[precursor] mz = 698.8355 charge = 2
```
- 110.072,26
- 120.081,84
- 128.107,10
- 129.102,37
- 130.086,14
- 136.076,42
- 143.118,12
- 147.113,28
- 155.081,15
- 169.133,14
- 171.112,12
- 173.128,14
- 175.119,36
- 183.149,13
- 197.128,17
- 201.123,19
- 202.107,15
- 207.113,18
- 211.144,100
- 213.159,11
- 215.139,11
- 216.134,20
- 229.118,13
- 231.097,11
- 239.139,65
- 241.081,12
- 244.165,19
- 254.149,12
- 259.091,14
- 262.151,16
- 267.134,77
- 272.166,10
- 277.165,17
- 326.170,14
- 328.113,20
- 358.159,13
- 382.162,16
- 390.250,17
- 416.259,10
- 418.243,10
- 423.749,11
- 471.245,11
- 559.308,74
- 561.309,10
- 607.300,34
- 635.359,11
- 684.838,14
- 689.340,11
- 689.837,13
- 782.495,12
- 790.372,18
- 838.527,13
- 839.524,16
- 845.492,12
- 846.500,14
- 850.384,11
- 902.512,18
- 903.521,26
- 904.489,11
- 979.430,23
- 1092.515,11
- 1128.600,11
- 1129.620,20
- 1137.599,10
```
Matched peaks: 175.119 y1, 607.300 y5, 850.384 y7, 979.430 y8, 1092.515 y9, 790.372 b6, 120.081 imm F, 136.076 imm Y
ID: (+27.99)-YLLEQDFPGMR
Conf.: 0.40
Precursor neutral mass: 1395.656 Da

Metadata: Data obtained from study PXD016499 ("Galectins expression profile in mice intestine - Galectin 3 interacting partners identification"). In terms of species, the sample is from Mus musculus. The sample: strain: C57BL/6; material: jejunum enterocytes. Proteins were proteolysed with trypsin. Fragmentation mode: HCD.